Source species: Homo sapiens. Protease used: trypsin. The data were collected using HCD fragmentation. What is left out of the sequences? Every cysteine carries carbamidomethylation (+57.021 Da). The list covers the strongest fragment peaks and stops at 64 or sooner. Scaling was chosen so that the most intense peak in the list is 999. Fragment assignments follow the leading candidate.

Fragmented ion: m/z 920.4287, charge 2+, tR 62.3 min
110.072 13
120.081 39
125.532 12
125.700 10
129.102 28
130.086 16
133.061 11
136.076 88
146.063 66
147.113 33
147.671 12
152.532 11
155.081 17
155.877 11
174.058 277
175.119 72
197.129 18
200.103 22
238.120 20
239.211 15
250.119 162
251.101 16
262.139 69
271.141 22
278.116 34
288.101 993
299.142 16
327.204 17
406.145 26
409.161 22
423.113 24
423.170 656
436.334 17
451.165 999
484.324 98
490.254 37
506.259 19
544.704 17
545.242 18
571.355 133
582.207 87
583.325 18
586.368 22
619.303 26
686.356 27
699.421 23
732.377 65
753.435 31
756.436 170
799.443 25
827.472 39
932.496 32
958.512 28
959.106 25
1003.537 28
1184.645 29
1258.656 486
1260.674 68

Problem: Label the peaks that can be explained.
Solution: y_1-H2O 129.102, y_1-NH3 130.086, Imm-Y 136.076, a_1 146.063, y_1 147.113, internal-PG 155.081, b_1 174.058, internal-NY-CO 250.119, y_2 262.139, internal-NY 278.116, b_2 288.101, a_3 423.170, b_3 451.165, y_4 490.254, b_4 582.207, y_6 732.377, y_8 932.496, y_9 1003.537, y_12 1258.656

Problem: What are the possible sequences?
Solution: (ac)-MNYMPGTASLIEDIDK
Match confidence: 99%
Not ruled out: none in contention